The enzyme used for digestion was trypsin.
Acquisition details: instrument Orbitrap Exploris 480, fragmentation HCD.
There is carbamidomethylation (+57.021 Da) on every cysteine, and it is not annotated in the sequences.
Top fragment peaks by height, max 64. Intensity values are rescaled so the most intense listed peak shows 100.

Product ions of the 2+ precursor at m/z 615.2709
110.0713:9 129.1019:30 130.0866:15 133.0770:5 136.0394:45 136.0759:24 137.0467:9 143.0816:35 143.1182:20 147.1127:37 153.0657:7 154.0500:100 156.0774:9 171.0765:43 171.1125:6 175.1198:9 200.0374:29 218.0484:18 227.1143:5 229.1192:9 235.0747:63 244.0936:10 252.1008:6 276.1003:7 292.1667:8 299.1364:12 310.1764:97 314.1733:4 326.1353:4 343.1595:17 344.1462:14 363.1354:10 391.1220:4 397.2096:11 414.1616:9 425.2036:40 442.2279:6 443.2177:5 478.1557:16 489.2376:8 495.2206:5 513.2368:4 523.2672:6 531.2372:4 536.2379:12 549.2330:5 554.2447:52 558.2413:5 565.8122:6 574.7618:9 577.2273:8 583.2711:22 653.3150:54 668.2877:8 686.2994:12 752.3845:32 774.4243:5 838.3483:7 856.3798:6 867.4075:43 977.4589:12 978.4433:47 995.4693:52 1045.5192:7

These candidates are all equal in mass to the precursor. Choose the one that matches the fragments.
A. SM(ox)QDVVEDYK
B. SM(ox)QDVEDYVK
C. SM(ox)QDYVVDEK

(A)

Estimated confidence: secure, 99%
Fragment annotation: y2 (310.1764) | b2 (235.0747) | y5 (653.3150) | y4 (554.2447) | y8 (995.4693) | y8-NH3 (978.4433) | y7 (867.4075) | b2-CH4SO (171.0765) | y3 (425.2036) | y1 (147.1127) | y6 (752.3845) | y1-H2O (129.1019) | imm. Y (136.0759) | precursor-CH4SO 2+ (583.2711) | int. QDV (343.1595) | b4 (478.1557) | y1-NH3 (130.0866) | int. VED (344.1462) | y8-H2O (977.4589) | y4-H2O (536.2379) | b3-CH4SO (299.1364) | b3 (363.1354) | int. QD (244.0936) | b4-CH4SO (414.1616) | int. VE (229.1192) | b5 (577.2273) | y2-H2O (292.1667) | y8-H2O 2+ (489.2376) | int. M(ox)Q (276.1003) | int. QDVV (442.2279) | a5 (549.2330) | int. DVV (314.1733) | int. VED-H2O (326.1353)